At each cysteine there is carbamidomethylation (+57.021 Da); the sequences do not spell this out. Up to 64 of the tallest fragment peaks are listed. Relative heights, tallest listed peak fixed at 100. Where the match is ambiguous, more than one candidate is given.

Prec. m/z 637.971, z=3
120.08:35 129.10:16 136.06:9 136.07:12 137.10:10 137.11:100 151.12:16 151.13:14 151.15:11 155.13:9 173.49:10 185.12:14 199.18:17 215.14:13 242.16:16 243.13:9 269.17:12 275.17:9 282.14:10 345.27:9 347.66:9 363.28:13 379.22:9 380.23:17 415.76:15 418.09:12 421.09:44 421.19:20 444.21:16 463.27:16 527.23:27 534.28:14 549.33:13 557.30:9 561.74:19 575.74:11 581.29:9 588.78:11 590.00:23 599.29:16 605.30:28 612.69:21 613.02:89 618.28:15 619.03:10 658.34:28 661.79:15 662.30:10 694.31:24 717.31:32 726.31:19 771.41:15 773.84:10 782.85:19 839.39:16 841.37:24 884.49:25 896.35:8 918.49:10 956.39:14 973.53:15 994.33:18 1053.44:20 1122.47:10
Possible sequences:
1. K(+8)LIESLS(ph)PDFCHQNK(+8): 0.98
PTMs: a heavy SILAC label on K1, phosphorylation on S7 and a heavy SILAC label on K15
Molecular formula: C67[13C]12H127N18[15N]4O28PS
Calculated mass: 1910.8932 Da
Matched intensity: 43%
Bond coverage: 8 of 14
Organism: Homo sapiens
Precursor neutral mass: 1910.891 Da
Residues the ladder does not order: K1-I3, E4-S7, H12-Q13
Ions assigned:
120.08,imm F
137.11,y1-H2O
155.13,y1
269.17,y2
345.27,b3-H2O
347.66,y5^2
363.28,b3
379.22,y3-H2O
421.19,y6^2
527.23,y8^2
534.28,y4
561.74,y9-H3PO4^2
605.30,precursor-H3PO4^3
618.28,y10-H3PO4^2
661.79,y11-H3PO4^2
662.30,y11-H3PO4^2 iso1
694.31,y5
726.31,y12-H3PO4^2
782.85,y13-H3PO4^2
839.39,y14-H3PO4^2
841.37,y6
956.39,y7
973.53,b9-H3PO4
1053.44,y8
1122.47,y9-H3PO4

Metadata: The material is from Homo sapiens. Recorded on Orbitrap Fusion.